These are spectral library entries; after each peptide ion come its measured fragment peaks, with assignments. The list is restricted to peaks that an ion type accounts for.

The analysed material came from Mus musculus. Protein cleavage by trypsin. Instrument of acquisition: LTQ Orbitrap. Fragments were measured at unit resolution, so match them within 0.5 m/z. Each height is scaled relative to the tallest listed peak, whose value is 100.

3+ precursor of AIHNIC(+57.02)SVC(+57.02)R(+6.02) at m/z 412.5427
341.17/97.0 <y2>
344.27/31.5 <y5(2+)>
355.16/32.2 <b6(2+)>
398.87/10.5 <b7(2+)>
400.93/23.6 <y6(2+)>
436.31/5.5 <b4>
440.21/26.9 <y3>
441.32/3.2 <y3 iso1>
526.30/20.0 <y8(2+)>
527.21/100.0 <y4>
549.14/14.1 <b5>
550.12/3.9 <b5 iso1>
687.19/10.9 <y5>
709.15/6.7 <b6>
Estimated confidence: confident

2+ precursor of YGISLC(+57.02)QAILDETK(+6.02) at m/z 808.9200
365.13/17.0 <y3-H2O>
383.20/12.1 <y3>
403.02/20.1 <b4-H2O>
421.21/12.2 <b4>
498.12/49.4 <y4>
506.19/9.8 <a5>
534.17/10.3 <b5>
542.19/12.9 <y9(2+)>
611.33/72.8 <y5>
612.35/12.3 <y5 iso1>
642.30/9.1 <y11(2+)>
676.13/6.5 <b6-H2O>
698.95/23.6 <y12(2+)>
724.28/44.5 <y6>
725.29/6.2 <y6 iso1>
795.30/37.4 <y7>
875.22/9.2 <b8-H2O>
893.18/12.2 <b8>
906.33/15.1 <y8-NH3>
923.36/26.1 <y8>
924.34/8.0 <y8 iso1>
1006.32/30.4 <b9>
1007.31/9.9 <b9 iso1>
1066.36/15.9 <y9-NH3>
1083.43/100.0 <y9>
1084.28/45.0 <y9 iso1>
1196.44/42.0 <y10>
1197.43/11.9 <y10 iso1>
1234.33/19.8 <b11>
1235.36/10.2 <b11 iso1>
1283.48/87.2 <y11>
1284.52/32.1 <y11 iso1>
Estimated confidence: confident